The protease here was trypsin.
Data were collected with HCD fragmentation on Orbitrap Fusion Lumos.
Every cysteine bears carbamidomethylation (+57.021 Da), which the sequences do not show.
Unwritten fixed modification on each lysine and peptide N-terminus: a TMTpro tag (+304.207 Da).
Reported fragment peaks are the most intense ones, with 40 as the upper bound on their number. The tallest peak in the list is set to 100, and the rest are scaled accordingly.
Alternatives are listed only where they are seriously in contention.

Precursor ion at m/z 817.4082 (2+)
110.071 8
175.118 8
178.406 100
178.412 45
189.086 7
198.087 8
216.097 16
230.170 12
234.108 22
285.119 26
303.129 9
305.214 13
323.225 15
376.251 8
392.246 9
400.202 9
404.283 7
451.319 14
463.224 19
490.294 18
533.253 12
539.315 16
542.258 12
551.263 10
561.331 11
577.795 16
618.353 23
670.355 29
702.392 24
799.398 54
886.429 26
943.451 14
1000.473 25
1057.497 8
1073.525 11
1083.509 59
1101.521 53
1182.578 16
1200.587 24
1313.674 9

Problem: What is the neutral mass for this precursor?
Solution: 1632.802 Da, where the mass equals 2 times (m/z − 1.00728).

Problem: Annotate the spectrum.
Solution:
ion	m/z
y2 +TN	234.108
b1 +S	392.246
b2 +F	539.315
b3 +M	670.355
b4 +E	799.398
b5 +S	886.429
b6 +G	943.451
b7 +G	1000.473
b8 +T	1101.521
b9 +V	1200.587
b10 +L	1313.674
y2-H2O	216.097
y3-H2O	303.129
b8-H2O	1083.509
b9-H2O	1182.578
a8	1073.525
internal ST	189.086
cleaved tag	305.214

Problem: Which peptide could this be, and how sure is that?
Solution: {"SFMESGGTVLSTN": 0.99}

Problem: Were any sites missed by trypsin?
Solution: No missed cleavages.

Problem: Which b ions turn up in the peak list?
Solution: b1, b2, b3, b4, b5, b6, b7, b8, b9 and b10.

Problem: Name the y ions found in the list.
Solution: y2.

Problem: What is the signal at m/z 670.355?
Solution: The peak at m/z 670.355 belongs to b3, i.e. the first 3 residues (SFM), charge 1+.